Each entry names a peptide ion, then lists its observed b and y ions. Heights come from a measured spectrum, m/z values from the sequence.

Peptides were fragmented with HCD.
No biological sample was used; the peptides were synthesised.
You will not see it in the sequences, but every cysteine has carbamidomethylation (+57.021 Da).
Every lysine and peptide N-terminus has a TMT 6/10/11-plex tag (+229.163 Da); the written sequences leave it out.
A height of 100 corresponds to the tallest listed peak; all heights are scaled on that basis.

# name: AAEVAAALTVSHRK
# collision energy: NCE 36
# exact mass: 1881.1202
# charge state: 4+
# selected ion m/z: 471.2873
| Ion m/z | height | Ion |
| :-: | :-: | :-: |
| 301.207 | 3 | b1 |
| 335.222 | 2 | y3++ |
| 357.228 | 2 | y7+++ |
| 372.244 | 14 | b2 |
| 376.276 | 11 | y1 |
| 378.738 | 10 | y4++ |
| 428.272 | 20 | y5++ |
| 478.796 | 86 | y6++ |
| 501.287 | 100 | b3 |
| 535.338 | 74 | y7++ |
| 570.856 | 86 | y8++ |
| 600.355 | 79 | b4 |
| 606.375 | 83 | y9++ |
| 641.893 | 32 | y10++ |
| 671.393 | 43 | b5 |
| 691.427 | 2 | y11++ |
| 742.430 | 14 | b6 |
| 756.468 | 2 | y4 |
| 813.467 | 8 | b7 |
| 855.536 | 1 | y5 |
| 956.584 | 2 | y6 |
//

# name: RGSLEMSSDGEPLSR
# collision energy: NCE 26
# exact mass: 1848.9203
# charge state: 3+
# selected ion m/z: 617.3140
| Ion m/z | height | Ion |
| :-: | :-: | :-: |
| 175.119 | 12 | y1 |
| 222.150 | 2 | b2++ |
| 236.648 | 8 | y4++ |
| 262.151 | 4 | y2 |
| 265.666 | 2 | b3++ |
| 322.208 | 2 | b4++ |
| 375.235 | 2 | y3 |
| 386.729 | 39 | b5++ |
| 452.250 | 26 | b6++ |
| 472.288 | 60 | y4 |
| 474.225 | 3 | y9++ |
| 495.766 | 27 | b7++ |
| 539.282 | 16 | b8++ |
| 596.795 | 98 | b9++ |
| 601.330 | 7 | y5 |
| 625.306 | 10 | b10++ |
| 658.352 | 58 | y6 |
| 689.827 | 100 | b11++ |
| 738.354 | 5 | b12++ |
| 772.451 | 8 | b5 |
| 773.379 | 17 | y7 |
| 794.896 | 13 | b13++ |
| 838.412 | 11 | b14++ |
| 860.411 | 22 | y8 |
| 903.492 | 6 | b6 |
| 947.443 | 20 | y9 |
| 990.524 | 4 | b7 |
| 1078.483 | 10 | y10 |
| 1378.647 | 2 | b11 |
//

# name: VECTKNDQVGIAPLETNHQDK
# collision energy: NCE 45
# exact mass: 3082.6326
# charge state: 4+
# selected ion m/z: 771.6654
| Ion m/z | height | Ion |
| :-: | :-: | :-: |
| 329.239 | 22 | b1 |
| 376.276 | 100 | y1 |
| 378.714 | 9 | y4++ |
| 458.281 | 21 | b2 |
| 491.303 | 49 | y2 |
| 538.812 | 15 | b5++ |
| 595.834 | 8 | b6++ |
| 618.312 | 9 | b3 |
| 619.361 | 54 | y3 |
| 653.347 | 94 | b7++ |
| 655.849 | 4 | y9++ |
| 717.377 | 55 | b8++ |
| 719.360 | 9 | b4 |
| 756.420 | 18 | y4 |
| 766.911 | 30 | b9++ |
| 795.422 | 78 | b10++ |
| 851.964 | 24 | b11++ |
| 870.463 | 8 | y5 |
| 887.482 | 18 | b12++ |
| 971.511 | 8 | y6 |
| 1305.687 | 8 | b7 |
| 1310.690 | 4 | y9 |
| 1433.746 | 8 | b8 |
//